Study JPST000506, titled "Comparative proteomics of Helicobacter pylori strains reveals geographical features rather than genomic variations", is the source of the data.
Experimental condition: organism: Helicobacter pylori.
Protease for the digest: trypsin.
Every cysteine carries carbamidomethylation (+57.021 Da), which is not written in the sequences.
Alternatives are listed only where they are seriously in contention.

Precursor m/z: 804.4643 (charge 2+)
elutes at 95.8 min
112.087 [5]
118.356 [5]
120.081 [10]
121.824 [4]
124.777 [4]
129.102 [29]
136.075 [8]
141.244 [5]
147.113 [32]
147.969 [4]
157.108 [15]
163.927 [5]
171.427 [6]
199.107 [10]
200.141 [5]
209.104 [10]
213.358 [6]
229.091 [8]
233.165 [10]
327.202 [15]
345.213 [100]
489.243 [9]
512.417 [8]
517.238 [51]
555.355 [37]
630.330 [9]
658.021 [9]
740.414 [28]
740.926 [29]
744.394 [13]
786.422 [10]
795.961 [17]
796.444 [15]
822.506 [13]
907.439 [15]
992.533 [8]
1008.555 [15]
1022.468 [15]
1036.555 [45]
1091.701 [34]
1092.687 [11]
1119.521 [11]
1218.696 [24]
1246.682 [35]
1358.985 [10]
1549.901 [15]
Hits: {"RSGSEIRGPIPLPTK": 0.90}
Modifications: none; Precursor error: -0.9 ppm; Share of listed intensity explained: 58%; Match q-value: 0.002; Protein's organism: Helicobacter pylori
Identified fragments: 112.087 imm R-NH3 | 129.102 y1-H2O | 147.113 y1 | 199.107 internal PT | 327.202 y3-H2O | 345.213 y3 | 489.243 a5 | 517.238 b5 | 555.355 y5 | 630.330 b6 | 786.422 b7 | 795.961 parent-NH3 2+ | 822.506 y8 | 1036.555 b10-NH3 | 1091.701 y10 | 1246.682 b12-NH3